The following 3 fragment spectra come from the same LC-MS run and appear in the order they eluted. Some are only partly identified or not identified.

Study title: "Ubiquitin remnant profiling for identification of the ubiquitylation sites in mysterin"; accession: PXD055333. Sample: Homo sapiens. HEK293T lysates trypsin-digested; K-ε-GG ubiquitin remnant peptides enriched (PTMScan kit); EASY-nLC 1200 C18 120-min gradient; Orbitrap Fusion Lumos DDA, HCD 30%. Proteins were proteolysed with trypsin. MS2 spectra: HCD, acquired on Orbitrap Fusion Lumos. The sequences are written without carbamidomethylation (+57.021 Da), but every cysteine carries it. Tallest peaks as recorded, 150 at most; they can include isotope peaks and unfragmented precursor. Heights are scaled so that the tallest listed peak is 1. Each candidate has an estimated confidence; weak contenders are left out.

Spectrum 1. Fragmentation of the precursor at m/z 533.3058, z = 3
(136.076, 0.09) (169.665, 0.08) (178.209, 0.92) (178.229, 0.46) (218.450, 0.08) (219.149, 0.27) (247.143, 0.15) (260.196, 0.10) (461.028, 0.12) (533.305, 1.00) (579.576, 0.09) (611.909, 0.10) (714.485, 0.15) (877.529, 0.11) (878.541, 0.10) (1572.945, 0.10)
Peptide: FVTK[GG]MYDLLLLK
Assignment confidence: 90%
Not ruled out: none found
Molecular formula: C76H124N16O19S | Share of listed intensity explained: 48% | Order not fixed by the main ion series: F1-V2, T3-M5, D7-L10, L11-K12
Ions assigned: precursor+++ at 533.305, a2 at 219.149, y6 at 714.485, b2 at 247.143, y7 at 877.529, y2 at 260.196, imm(Y) at 136.076

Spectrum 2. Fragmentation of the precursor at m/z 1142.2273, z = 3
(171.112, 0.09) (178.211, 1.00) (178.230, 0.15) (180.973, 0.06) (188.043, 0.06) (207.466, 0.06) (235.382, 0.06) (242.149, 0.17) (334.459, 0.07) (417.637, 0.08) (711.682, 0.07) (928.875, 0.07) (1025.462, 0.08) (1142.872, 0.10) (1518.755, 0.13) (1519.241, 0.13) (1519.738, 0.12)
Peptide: GIAFPTSISVNNCVCHFSPLK[GG]SDQDYILK
Assignment confidence: 55%
Not ruled out: GIAFPTSISVNNCVCHFSPLKSDQDYILK[GG] (confidence 5%); other (confidence 40%)
Too few site-determining ions to place the modification firmly.
Ions assigned for the leading candidate: b3 at 242.149, y25++ at 1518.755, b2 at 171.112

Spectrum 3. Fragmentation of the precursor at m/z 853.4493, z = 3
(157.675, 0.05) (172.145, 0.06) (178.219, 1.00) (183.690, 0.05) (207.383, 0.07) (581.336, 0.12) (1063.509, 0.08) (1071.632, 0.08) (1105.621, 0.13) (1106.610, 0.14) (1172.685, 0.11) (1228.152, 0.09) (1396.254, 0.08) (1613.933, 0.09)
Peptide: MGCPELQIGEASITSLK[GG]QAALVK
Assignment confidence: 45%
Not ruled out: MGCPELQIGEASITSLKQAALVK[GG] (confidence 15%); other (confidence 40%)
Too few site-determining ions to place the modification firmly.
Ions assigned for the leading candidate: y20++ at 1105.621, y10 at 1172.685, y9 at 1071.632